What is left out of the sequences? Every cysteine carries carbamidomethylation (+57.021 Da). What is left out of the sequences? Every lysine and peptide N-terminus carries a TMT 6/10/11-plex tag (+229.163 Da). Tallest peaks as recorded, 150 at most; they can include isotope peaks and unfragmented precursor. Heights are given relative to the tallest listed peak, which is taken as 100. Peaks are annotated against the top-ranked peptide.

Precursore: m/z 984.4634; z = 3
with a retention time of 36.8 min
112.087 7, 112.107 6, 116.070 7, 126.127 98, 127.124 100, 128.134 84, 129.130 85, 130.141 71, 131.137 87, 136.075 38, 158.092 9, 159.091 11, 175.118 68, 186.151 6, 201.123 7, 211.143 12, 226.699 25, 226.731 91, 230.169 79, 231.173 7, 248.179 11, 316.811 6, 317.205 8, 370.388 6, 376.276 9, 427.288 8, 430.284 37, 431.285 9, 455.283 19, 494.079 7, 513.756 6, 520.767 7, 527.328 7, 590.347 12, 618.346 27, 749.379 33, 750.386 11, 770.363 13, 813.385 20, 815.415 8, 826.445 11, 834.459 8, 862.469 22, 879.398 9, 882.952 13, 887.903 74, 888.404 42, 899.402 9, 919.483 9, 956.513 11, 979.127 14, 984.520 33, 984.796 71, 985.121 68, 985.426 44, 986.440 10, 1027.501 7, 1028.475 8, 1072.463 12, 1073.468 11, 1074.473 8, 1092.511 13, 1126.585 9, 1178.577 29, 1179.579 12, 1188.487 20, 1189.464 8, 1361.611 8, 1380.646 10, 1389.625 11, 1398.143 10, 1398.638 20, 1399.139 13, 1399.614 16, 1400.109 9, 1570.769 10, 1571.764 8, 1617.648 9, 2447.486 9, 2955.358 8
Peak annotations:
175.118  y1
770.363  y5
899.402  y6
1188.487  y8
887.903  y11++
455.283  b2
618.346  b3
749.379  b4
862.469  b5
919.483  b6
158.092  y1-NH3
879.398  y11-NH3++
1380.646  b19-NH3++
427.288  a2
590.347  a3
112.087  Imm-R-NH3
136.075  Imm-Y
159.091  Imm-W
230.169  whole tag
126.127  reporter
127.124  reporter
128.134  reporter
129.130  reporter
130.141  reporter
131.137  reporter
231.173  whole tag M+1
750.386  b4 M+1
888.404  y11++ M+1
Suggested sequence: PQYMIGSGNNKDCEEWFFDR (0.99)
Modifications: only the fixed ones
Molecular formula: C125[13C]8H193N31[15N]2O39S2
Precursor error: -3.4 ppm
Cleavages seen: 10 of 19
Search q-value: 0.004
Residues whose order the peaks leave open: P1-Q2, S7-N9, N10-D12, C13-E14, W16-D19

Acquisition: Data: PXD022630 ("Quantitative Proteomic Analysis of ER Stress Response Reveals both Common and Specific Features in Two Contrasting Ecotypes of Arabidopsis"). Material from Arabidopsis thaliana was analysed. Experimental condition: material: whole seedlings. Enzyme: trypsin. The fragmentation method was HCD, and the measurements were made on Q Exactive.